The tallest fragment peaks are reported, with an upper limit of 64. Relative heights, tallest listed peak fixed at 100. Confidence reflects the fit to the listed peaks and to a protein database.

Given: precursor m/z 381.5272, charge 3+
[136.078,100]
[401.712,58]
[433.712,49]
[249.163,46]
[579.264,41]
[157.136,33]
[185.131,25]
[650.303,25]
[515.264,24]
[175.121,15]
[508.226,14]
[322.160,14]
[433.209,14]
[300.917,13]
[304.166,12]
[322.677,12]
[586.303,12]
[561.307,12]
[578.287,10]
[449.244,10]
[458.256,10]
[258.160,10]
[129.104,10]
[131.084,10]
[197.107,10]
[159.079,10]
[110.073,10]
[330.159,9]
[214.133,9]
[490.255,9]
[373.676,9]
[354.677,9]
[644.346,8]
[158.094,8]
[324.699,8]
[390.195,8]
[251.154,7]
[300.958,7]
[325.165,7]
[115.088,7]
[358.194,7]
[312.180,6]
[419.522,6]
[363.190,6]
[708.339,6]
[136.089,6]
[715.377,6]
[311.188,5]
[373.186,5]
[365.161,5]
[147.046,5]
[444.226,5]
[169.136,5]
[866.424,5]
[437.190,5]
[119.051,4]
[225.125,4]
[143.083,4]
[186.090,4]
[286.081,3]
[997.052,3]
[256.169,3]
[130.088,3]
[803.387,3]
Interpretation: YISAM(ox)KEER (confident)
Formula: C48H79N13O17S | Calculated monoisotopic mass: 1141.5438 Da | Mass error: +14.0 ppm | Matched intensity: 47% | Backbone bonds with an ion: 8 of 8 | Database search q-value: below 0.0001 | Observed mass: 1141.560 Da | Order not shown by the fragments: none
Annotated peaks: 175.121 y1, 304.166 y2, 433.209 y3, 561.307 y4, 708.339 y5, 354.677 y5++, 390.195 y6++, 866.424 y7, 433.712 y7++, 490.255 y8++, 158.094 y1-NH3, 644.346 y5-CH4SO, 322.677 y5-CH4SO++, 358.194 y6-CH4SO++, 401.712 y7-CH4SO++, 458.256 y8-CH4SO++, 249.163 a2, 136.078 Imm-Y
Probably co-isolated: LAAADM(ox)R, charge 2, m/z 382.20; its peaks: 185.131 b2, 256.169 b3, 322.160 y2, 437.190 y3, 508.226 y4, 579.264 y5, 650.303 y6

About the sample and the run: Sample conditions: material: bacterial cells; medium: meat simulation medium; time: exponential growth phase. Cleavage enzyme: trypsin. MS instrument: Q Exactive HF-X | fragmentation: HCD.